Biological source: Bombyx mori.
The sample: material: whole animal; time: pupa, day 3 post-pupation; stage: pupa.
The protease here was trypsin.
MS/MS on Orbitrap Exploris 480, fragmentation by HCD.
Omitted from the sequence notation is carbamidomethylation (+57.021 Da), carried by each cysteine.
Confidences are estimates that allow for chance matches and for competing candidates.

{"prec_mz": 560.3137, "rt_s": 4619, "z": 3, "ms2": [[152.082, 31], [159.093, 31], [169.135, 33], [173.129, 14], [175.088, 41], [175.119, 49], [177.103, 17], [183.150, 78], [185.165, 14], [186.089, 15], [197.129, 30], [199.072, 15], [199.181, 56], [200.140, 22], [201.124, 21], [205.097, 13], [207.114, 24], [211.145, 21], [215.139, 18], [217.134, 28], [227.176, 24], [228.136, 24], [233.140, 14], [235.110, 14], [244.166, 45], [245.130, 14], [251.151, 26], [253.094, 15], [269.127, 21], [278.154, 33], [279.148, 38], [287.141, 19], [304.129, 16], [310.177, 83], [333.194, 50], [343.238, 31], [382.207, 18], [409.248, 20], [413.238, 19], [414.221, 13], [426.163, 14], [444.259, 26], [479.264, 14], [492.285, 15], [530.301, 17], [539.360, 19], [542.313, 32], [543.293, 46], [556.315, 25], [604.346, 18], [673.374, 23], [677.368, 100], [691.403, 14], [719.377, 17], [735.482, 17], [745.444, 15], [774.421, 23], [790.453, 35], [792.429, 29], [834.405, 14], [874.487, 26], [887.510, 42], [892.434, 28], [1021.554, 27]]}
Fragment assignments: y2 +MK 278.154, y4 +TI 492.285, y6 +GQ 677.368, y7 +I 790.453, y8 +P 887.510, y8++ 444.259, y14++ 719.377, b6 604.346, b8 +ST 792.429, b11++ +PIG 530.301, b7-H2O 673.374, b8-H2O 774.421
Leading candidate: KLGFTGSTPIGQTIMK
Assignment confidence: very strong, 99%
Formula: C75H127N19O22S; Monoisotopic mass: 1677.9124 Da; Error: +4.1 ppm; Explained intensity: 22%; Protein match: 10-formyltetrahydrofolate dehydrogenase (A0A8R2M4A7); Residues: 669-684; Observed mass: 1677.919 Da; Residues the ladder does not order: K1-L2, G3-G6, S7-T8, T13-I14, M15-K16